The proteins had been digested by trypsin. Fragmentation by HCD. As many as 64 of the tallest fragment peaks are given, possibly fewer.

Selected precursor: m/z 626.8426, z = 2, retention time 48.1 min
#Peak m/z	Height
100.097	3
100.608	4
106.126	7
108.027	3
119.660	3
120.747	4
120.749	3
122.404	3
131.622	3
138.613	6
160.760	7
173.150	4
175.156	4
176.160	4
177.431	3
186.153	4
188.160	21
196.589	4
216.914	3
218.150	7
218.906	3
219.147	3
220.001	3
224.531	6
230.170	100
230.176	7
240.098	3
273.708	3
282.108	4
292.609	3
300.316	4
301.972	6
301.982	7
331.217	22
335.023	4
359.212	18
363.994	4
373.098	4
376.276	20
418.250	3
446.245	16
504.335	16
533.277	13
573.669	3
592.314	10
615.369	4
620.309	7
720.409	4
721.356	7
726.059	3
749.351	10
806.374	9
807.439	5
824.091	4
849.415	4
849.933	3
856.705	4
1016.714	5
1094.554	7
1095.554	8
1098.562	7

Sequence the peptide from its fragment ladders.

Neutral mass 1251.671 Da (precursor m/z 626.8426, 2+).

y-ion ladder, read starting at the C-terminus, from H2O plus a proton (19.018):
y1 376.276: +357.258 = K(+229.16)
y? 504.335: +128.059 = a gap that fits Q, or A + G (order open)
y? 720.409: +216.074 = a gap that fits D + T, or E + S (order open)
y? 807.439: +87.030 = S
Intact peptide (MH+) less the final y ion: 445.24 = a gap that fits D + T, or E + S, after taking off the terminal +229.16 (order open)

b ions, from the N-terminus, starting at a proton (1.007):
b1 359.212: +358.205 = E with the terminal +229.16
b2 446.245: +87.033 = S
b3 533.277: +87.032 = S
b4 620.309: +87.032 = S
b5 749.351: +129.042 = E
b6 806.374: +57.023 = G
Beyond the last b ion, up to the whole peptide (MH+, less water): 428.29 = a gap that fits A + K(+229.16) (order open)

Given the precursor mass, the b ion at 806.374 and the y ion at 376.276 break bonds that are 71.04 apart: A

Match: [TMT6plex]-ESSSEGAK[TMT6plex], calculated mass 1251.671 Da.

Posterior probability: 99%
Annotated peaks:
- intact tag, 230.17
- a1, 331.22
- b1, 359.21
- y1, 376.28
- a2, 418.25
- b2, 446.25
- y3, 504.34
- b3, 533.28
- a4, 592.31
- y4-H2O, 615.37
- b4, 620.31
- y5, 720.41
- a5, 721.36
- b5, 749.35
- b6, 806.37
- y6, 807.44